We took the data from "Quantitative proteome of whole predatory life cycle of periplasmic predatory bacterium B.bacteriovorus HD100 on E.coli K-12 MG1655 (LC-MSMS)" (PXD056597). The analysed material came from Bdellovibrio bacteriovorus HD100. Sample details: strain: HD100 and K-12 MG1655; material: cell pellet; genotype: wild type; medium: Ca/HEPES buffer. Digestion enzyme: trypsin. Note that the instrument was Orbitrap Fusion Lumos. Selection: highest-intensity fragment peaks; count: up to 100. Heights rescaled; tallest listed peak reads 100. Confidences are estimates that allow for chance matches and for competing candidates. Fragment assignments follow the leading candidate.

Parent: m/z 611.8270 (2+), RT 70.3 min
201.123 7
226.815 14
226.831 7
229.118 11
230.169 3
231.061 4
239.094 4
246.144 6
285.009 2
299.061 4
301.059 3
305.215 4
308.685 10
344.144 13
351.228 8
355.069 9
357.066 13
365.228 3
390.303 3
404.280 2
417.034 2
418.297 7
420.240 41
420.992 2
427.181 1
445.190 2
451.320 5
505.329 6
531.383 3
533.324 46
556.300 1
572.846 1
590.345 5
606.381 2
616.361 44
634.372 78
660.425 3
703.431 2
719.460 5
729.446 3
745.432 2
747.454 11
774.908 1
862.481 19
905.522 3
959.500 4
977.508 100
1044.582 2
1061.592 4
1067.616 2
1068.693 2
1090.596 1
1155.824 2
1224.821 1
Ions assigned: 246.144 = y(2), 420.240 = b(1), 533.324 = b(2), 634.372 = b(3), 747.454 = b(4), 862.481 = b(5), 977.508 = b(6), 1090.596 = b(7), 229.118 = y(2)-NH3, 344.144 = y(3)-NH3, 616.361 = b(3)-H2O, 729.446 = b(4)-H2O, 959.500 = b(6)-H2O, 505.329 = a(2), 606.381 = a(3), 719.460 = a(4), 231.061 = internal DD, 445.190 = internal TLDD, 305.215 = intact tag
Sequences that fit:
1. [TMTpro]-DITLDDLN (prob. 99%)
Mods: a TMTpro tag on the N-terminus
Elemental formula: C46[13C]7H88N10[15N]2O20
Precursor error: -1.5 ppm
Explained intensity: 74%
Precursor neutral mass: 1221.639 Da
Stretches of unproven order: none